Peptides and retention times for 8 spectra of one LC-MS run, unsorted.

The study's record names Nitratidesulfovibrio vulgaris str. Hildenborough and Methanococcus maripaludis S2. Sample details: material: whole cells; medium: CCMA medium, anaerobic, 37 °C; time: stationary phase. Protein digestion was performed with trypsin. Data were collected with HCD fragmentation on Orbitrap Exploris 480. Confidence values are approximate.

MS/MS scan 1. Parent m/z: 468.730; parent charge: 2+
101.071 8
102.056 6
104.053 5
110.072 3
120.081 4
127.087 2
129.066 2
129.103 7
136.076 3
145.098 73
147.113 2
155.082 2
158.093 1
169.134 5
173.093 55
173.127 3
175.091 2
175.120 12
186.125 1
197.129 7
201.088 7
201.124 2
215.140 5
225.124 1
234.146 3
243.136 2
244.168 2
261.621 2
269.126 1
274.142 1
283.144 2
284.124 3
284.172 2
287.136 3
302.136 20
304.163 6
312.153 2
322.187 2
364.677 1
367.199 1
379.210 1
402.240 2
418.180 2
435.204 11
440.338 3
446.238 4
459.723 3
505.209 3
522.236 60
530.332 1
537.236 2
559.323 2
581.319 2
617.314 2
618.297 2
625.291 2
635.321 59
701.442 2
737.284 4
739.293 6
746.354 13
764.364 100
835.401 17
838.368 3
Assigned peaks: 175.120 [y1 +R]; 304.163 [y2 +E]; 435.204 [y3 +M]; 522.236 [y4 +S]; 261.621 [y4(2+)]; 635.321 [y5 +L]; 764.364 [y6 +E]; 835.401 [y7 +A]; 173.093 [b2 +TA]; 302.136 [b3 +E]; 158.093 [y1-17]; 287.136 [y2-17]; 418.180 [y3-17]; 505.209 [y4-17]; 617.314 [y5-18]; 618.297 [y5-17]; 746.354 [y6-18]; 155.082 [b2-18]; 284.124 [b3-18]; 145.098 [a2]; 274.142 [a3]; 459.723 [parent-18(2+)]; 173.127 [internal LS-28]; 201.088 [internal AE]; 201.124 [internal LS]; 215.140 [internal EL-28]; 225.124 [internal EL-18]; 243.136 [internal EL]; 102.056 [immonium E]; 104.053 [immonium M]
Putative IDs:
1) TAELSMER (confidence 99%)
Eluted at 14.0 min

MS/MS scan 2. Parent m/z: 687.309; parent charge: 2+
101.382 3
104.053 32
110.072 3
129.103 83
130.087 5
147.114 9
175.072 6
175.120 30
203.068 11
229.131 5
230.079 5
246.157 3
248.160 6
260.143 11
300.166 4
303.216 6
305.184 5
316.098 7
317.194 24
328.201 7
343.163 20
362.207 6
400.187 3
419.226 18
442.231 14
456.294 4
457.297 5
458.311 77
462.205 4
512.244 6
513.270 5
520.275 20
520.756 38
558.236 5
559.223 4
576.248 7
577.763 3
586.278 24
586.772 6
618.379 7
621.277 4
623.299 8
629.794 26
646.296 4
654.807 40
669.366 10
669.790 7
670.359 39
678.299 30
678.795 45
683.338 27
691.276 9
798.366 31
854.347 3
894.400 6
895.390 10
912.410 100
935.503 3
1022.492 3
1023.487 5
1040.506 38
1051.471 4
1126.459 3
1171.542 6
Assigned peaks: 147.114 [y1 +K]; 248.160 [y2 +T]; 305.184 [y3 +G]; 362.207 [y4 +G]; 419.226 [y5 +G]; 520.275 [y6 +T]; 683.338 [y7 +Y]; 798.366 [y8 +D]; 912.410 [y9 +N]; 1040.506 [y10 +K]; 520.756 [y10(2+)]; 1171.542 [y11 +M]; 586.278 [y11(2+)]; 629.794 [y12(2+) +S]; 203.068 [b2 +DS]; 462.205 [b4 +MK]; 576.248 [b5 +N]; 691.276 [b6 +D]; 854.347 [b7 +Y]; 1126.459 [b11]; 129.103 [y1-18]; 130.087 [y1-17]; 894.400 [y9-18]; 895.390 [y9-17]; 1022.492 [y10-18]; 1023.487 [y10-17]; 512.244 [y10-17(2+)]; 577.763 [y11-17(2+)]; 621.277 [y12-17(2+)]; 316.098 [b3-18]; 558.236 [b5-18]; 559.223 [b5-17]; 175.072 [a2]; 678.299 [parent-18(2+)]; 678.795 [parent-17(2+)]; 230.079 [internal ND]; 260.143 [internal MK]; 104.053 [immonium M]
Putative IDs:
1) DSMKNDYTGGGTK (confidence 99%)
Eluted at 9.0 min

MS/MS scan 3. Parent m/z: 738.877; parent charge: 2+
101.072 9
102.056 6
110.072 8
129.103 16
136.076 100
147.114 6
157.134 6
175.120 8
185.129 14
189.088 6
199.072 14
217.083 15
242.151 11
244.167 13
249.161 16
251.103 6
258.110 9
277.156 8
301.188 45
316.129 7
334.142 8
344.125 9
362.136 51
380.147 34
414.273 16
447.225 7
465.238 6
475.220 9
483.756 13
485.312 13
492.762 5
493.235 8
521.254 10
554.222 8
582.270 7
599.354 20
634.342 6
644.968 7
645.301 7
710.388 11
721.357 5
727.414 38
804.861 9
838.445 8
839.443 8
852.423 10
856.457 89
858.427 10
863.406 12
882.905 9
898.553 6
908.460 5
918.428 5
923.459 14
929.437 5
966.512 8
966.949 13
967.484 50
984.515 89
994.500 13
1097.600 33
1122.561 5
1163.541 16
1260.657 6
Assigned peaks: 147.114 [y1 +K]; 244.167 [y2 +P]; 301.188 [y3 +G]; 414.273 [y4 +L]; 485.312 [y5 +A]; 599.354 [y6 +N]; 727.414 [y7 +Q]; 856.457 [y8 +E]; 984.515 [y9 +Q]; 492.762 [y9(2+)]; 1097.600 [y10 +L]; 1260.657 [y11 +Y]; 217.083 [b2 +ES]; 380.147 [b3 +Y]; 493.235 [b4 +L]; 129.103 [y1-18]; 710.388 [y7-17]; 838.445 [y8-18]; 966.512 [y9-18]; 967.484 [y9-17]; 483.756 [y9-18(2+)]; 199.072 [b2-18]; 362.136 [b3-18]; 475.220 [b4-18]; 102.056 [a1]; 189.088 [a2]; 465.238 [a4]; 157.134 [internal AL-28]; 185.129 [internal AL]; 242.151 [internal LQ]; 249.161 [internal YL-28]; 251.103 [internal SY]; 258.110 [internal QE]; 277.156 [internal YL]; 101.072 [immonium Q]; 136.076 [immonium Y]; 839.443 [y8-18 iso1]
Putative IDs:
1) ESYLQEQNALGPK (confidence 99%)
Eluted at 21.8 min

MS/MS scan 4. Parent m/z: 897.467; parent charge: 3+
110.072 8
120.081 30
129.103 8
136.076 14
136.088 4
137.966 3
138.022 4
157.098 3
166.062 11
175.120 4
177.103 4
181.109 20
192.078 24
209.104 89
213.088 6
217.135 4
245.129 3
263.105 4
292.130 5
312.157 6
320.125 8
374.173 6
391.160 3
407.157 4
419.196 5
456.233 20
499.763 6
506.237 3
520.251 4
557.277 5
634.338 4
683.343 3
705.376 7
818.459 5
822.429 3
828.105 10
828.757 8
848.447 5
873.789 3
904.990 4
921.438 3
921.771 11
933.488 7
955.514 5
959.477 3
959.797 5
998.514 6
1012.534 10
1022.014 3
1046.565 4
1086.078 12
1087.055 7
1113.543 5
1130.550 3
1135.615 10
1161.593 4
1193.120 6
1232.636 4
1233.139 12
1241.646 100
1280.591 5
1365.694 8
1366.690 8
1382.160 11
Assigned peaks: 175.120 [y1 +R]; 456.233 [y4 +SHG]; 998.514 [y9]; 499.763 [y9(2+)]; 1113.543 [y10 +D]; 557.277 [y10(2+)]; 848.447 [y15(2+)]; 904.990 [y16(2+) +L]; 955.514 [y17(2+) +T]; 1012.534 [y18(2+) +N]; 1086.078 [y19(2+) +F]; 1193.120 [y21(2+) +DV]; 1241.646 [y22(2+) +P]; 873.789 [y23(3+) +H]; 209.104 [b2 +AH]; 520.251 [b5 +PDV]; 1161.593 [b21(2+)]; 1232.636 [y22-18(2+)]; 1233.139 [y22-17(2+)]; 181.109 [a2]; 213.088 [internal PD]; 312.157 [internal PDV]; 110.072 [immonium H]; 120.081 [immonium F]
Putative IDs:
1) AHPDVFNTLLQILDDGRLTDSHGR (confidence 99%)
Probably mixed in: VGFDAGYLPFEMTDKNGNYVGFDIDIAKEMAR (4+), giving 157.098 [b2]; 419.196 [b4]; 634.338 [y5]; 705.376 [y6]; 818.459 [y7]; 933.488 [y8]; 1046.565 [y9]; 1365.694 [y12]
Eluted at 46.5 min

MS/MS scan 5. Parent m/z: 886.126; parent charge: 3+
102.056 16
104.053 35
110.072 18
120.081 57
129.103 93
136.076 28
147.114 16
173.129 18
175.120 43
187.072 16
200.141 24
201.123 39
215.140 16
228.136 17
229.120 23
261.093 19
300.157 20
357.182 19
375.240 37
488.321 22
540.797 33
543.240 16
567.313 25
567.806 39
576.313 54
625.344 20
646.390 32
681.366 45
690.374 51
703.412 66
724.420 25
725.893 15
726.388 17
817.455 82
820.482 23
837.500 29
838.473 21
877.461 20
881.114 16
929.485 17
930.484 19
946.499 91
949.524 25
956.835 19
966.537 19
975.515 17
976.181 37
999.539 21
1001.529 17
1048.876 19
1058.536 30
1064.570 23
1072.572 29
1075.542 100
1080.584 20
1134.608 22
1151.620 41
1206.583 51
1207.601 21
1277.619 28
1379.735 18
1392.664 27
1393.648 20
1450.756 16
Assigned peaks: 175.120 [y1 +R]; 375.240 [y3 +TV]; 488.321 [y4 +L]; 646.390 [y6 +GT]; 703.412 [y7 +G]; 817.455 [y8 +N]; 946.499 [y9 +E]; 1075.542 [y10 +E]; 1206.583 [y11 +M]; 1277.619 [y12 +A]; 1392.664 [y13 +D]; 228.136 [b2 +QV]; 625.344 [b5 +FLH]; 724.420 [b6 +V]; 837.500 [b7 +I]; 966.537 [b8 +E]; 1080.584 [b9 +N]; 540.797 [b9(2+)]; 1151.620 [b10 +A]; 576.313 [b10(2+)]; 1379.735 [b12 +LD]; 690.374 [b12(2+)]; 1450.756 [b13 +A]; 725.893 [b13(2+)]; 820.482 [b7-17]; 949.524 [b8-17]; 1134.608 [b10-17]; 567.313 [b10-18(2+)]; 567.806 [b10-17(2+)]; 681.366 [b12-18(2+)]; 200.141 [a2]; 173.129 [internal TV-28]; 187.072 [internal DA]; 201.123 [internal TV]; 215.140 [internal TL]; 229.120 [internal LD]; 261.093 [internal ME]; 300.157 [internal ALD]; 102.056 [immonium E]; 104.053 [immonium M]; 110.072 [immonium H]; 120.081 [immonium F]; 726.388 [b13(2+) iso1]
Putative IDs:
1) QVFLHVIENALDAMEENGGTLTVR (confidence 99%)
Eluted at 51.7 min

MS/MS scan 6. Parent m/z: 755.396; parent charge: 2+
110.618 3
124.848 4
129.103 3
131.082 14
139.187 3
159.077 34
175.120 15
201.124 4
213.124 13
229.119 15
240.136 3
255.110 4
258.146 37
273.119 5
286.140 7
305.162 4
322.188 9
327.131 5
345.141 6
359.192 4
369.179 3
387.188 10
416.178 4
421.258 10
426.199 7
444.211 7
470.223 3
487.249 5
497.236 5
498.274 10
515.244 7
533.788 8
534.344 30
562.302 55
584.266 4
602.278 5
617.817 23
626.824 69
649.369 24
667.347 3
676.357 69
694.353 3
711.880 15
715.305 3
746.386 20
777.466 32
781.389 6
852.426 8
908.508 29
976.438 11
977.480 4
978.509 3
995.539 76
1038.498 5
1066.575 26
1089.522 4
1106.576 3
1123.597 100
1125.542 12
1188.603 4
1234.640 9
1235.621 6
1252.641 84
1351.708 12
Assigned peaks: 175.120 [y1 +R]; 322.188 [y2 +F]; 421.258 [y3 +V]; 534.344 [y4 +L]; 649.369 [y5 +D]; 777.466 [y6 +K]; 908.508 [y7 +M]; 995.539 [y8 +S]; 498.274 [y8(2+)]; 1066.575 [y9 +A]; 533.788 [y9(2+)]; 1123.597 [y10 +G]; 562.302 [y10(2+)]; 1252.641 [y11 +E]; 626.824 [y11(2+)]; 1351.708 [y12 +V]; 676.357 [y12(2+)]; 711.880 [y13(2+) +A]; 159.077 [b2 +SA]; 258.146 [b3 +V]; 387.188 [b4 +E]; 444.211 [b5 +G]; 515.244 [b6 +A]; 602.278 [b7 +S]; 976.438 [b10 +MKD]; 1089.522 [b11 +L]; 1188.603 [b12 +V]; 305.162 [y2-17]; 978.509 [y8-17]; 1106.576 [y10-17]; 1234.640 [y11-18]; 1235.621 [y11-17]; 617.817 [y11-18(2+)]; 667.347 [y12-18(2+)]; 240.136 [b3-18]; 369.179 [b4-18]; 426.199 [b5-18]; 497.236 [b6-18]; 584.266 [b7-18]; 715.305 [b8-18]; 131.082 [a2]; 359.192 [a4]; 746.386 [parent-18(2+)]; 201.124 [internal VE-28]; 229.119 [internal VE]; 286.140 [internal VEG]; 345.141 [internal EGAS]
Putative IDs:
1) SAVEGASMKDLVFR (confidence 99%)
Probably mixed in: GNTISWASAGQSGFK (2+), giving 273.119 [b3]; 694.353 [y7]; 781.389 [y8]; 852.426 [y9]; 1038.498 [y10]; 1125.542 [y11]
Eluted at 27.3 min

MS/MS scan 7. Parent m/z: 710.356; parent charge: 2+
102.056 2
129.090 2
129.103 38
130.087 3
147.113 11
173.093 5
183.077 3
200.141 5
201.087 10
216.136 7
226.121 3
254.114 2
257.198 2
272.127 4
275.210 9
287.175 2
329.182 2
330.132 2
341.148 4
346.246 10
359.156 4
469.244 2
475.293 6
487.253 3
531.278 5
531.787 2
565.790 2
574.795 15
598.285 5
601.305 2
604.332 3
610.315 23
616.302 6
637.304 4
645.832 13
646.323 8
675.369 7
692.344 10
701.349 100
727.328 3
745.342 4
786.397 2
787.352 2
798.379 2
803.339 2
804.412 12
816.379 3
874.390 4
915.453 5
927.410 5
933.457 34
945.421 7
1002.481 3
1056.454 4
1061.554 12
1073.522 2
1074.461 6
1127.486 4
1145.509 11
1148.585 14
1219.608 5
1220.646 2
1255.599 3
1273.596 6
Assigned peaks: 147.113 [y1 +K]; 275.210 [y2 +K]; 346.246 [y3 +A]; 475.293 [y4 +E]; 604.332 [y5 +E]; 675.369 [y6 +A]; 804.412 [y7 +E]; 933.457 [y8 +E]; 1061.554 [y9 +K]; 531.278 [y9(2+)]; 1148.585 [y10 +S]; 574.795 [y10(2+)]; 1219.608 [y11 +A]; 610.315 [y11(2+)]; 645.832 [y12(2+) +A]; 201.087 [b2 +EA]; 272.127 [b3 +A]; 359.156 [b4 +S]; 487.253 [b5 +K]; 616.302 [b6 +E]; 745.342 [b7 +E]; 816.379 [b8 +A]; 945.421 [b9 +E]; 1074.461 [b10 +E]; 1145.509 [b11 +A]; 1273.596 [b12 +K]; 637.304 [b12(2+)]; 129.103 [y1-18]; 130.087 [y1-17]; 257.198 [y2-18]; 329.182 [y6-18(2+)]; 786.397 [y7-18]; 915.453 [y8-18]; 565.790 [y10-18(2+)]; 601.305 [y11-18(2+)]; 183.077 [b2-18]; 254.114 [b3-18]; 341.148 [b4-18]; 469.244 [b5-18]; 598.285 [b6-18]; 727.328 [b7-18]; 927.410 [b9-18]; 1056.454 [b10-18]; 1127.486 [b11-18]; 1255.599 [b12-18]; 102.056 [a1]; 173.093 [a2]; 701.349 [parent-18(2+)]; 200.141 [internal AK]; 216.136 [internal SK]; 287.175 [internal ASK]; 330.132 [internal EEA]
Putative IDs:
1) EAASKEEAEEAKK (confidence 99%)
Eluted at 6.9 min

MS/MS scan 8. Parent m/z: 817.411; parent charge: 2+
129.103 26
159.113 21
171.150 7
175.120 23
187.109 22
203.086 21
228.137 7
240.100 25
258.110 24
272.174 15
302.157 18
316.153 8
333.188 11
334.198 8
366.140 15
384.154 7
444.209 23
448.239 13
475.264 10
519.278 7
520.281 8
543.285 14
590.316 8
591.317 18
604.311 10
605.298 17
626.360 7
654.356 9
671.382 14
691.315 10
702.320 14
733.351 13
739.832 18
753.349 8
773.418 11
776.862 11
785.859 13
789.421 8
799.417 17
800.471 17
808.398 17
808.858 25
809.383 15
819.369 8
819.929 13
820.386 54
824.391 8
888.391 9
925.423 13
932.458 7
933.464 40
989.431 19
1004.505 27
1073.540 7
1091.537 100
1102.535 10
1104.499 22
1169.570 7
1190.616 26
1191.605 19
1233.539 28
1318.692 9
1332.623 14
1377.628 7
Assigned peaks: 175.120 [y1 +R]; 475.264 [y4 +TAQ]; 604.311 [y5 +E]; 733.351 [y6 +E]; 820.386 [y7 +S]; 933.464 [y8 +L]; 1004.505 [y9 +A]; 1091.537 [y10 +S]; 1190.616 [y11 +V]; 187.109 [b2 +SV]; 316.153 [b3 +E]; 444.209 [b4 +Q]; 543.285 [b5 +V]; 1073.540 [y10-18]; 159.113 [a2]; 808.398 [parent-18(2+)]
Putative IDs:
1) SVEQVSALSEETAQR (confidence 99%)
Probably mixed in: MAVVEGDLQTDNDAR (2+), giving 203.086 [b2]; 302.157 [b3]; 702.320 [b7]; 1104.499 [y10]; 1233.539 [y11]
Eluted at 20.8 min